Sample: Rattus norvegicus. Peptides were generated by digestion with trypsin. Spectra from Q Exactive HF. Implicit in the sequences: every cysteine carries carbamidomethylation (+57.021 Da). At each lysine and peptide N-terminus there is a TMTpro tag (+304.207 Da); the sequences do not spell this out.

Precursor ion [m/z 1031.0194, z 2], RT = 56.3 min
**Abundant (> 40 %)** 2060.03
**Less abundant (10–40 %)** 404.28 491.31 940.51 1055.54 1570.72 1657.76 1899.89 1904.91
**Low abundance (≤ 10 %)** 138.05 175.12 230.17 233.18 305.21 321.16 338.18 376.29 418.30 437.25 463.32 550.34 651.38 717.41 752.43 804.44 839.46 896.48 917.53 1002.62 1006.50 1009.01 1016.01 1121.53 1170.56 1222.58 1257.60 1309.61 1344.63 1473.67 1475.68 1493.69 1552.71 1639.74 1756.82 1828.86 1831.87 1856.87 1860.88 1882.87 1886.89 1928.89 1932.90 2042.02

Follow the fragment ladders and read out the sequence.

Precursor m/z 1031.0194, charge 2+, neutral mass 2060.024 Da.

y ladder, read from the C-terminal end, beginning with water plus a proton (19.018):
y1 175.12: +156.10 = R
y2 338.18: +163.06 = Y
y3 437.25: +99.07 = V
y4 550.34: +113.09 = L/I
y5 651.38: +101.04 = T
y6 752.43: +101.05 = T
y7 839.46: +87.03 = S
y8 940.51: +101.05 = T
y9 1055.54: +115.03 = D
y10 1170.56: +115.02 = D
y11 1257.60: +87.04 = S
y12 1344.63: +87.03 = S
y13 1473.67: +129.04 = E
y14 1570.72: +97.05 = P
y15 1657.76: +87.04 = S
Gap between the last y ion and the whole peptide (MH+): 403.27 = V with the terminal +304.21

b ladder from the N-terminus, baseline proton = 1.007:
b1 404.28: +403.27 = V with the terminal +304.21
b2 491.31: +87.03 = S
b4 717.41: +226.10 = maybe E + P; order not shown
b5 804.44: +87.03 = S
b7 1006.50: +202.06 = maybe A + M, or D + S; order not shown
b8 1121.53: +115.03 = D
b9 1222.58: +101.05 = T
b10 1309.61: +87.03 = S

The peptide assignment is VSPESSDDTSTTIVYR, for which the calculated mass is 2060.023 Da. The ladders do not distinguish L from I.

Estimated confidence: very strong
Assignments: 175.12 -> y1, 305.21 -> whole tag, 321.16 -> y2-NH3, 338.18 -> y2, 376.29 -> a1, 404.28 -> b1, 437.25 -> y3, 463.32 -> a2, 491.31 -> b2, 550.34 -> y4, 651.38 -> y5, 717.41 -> b4, 752.43 -> y6, 804.44 -> b5, 839.46 -> y7, 940.51 -> y8, 1006.50 -> b7, 1055.54 -> y9, 1121.53 -> b8, 1170.56 -> y10, 1222.58 -> b9, 1257.60 -> y11, 1309.61 -> b10, 1344.63 -> y12, 1473.67 -> y13, 1493.69 -> b12-H2O, 1552.71 -> y14-H2O, 1570.72 -> y14, 1639.74 -> y15-H2O, 1657.76 -> y15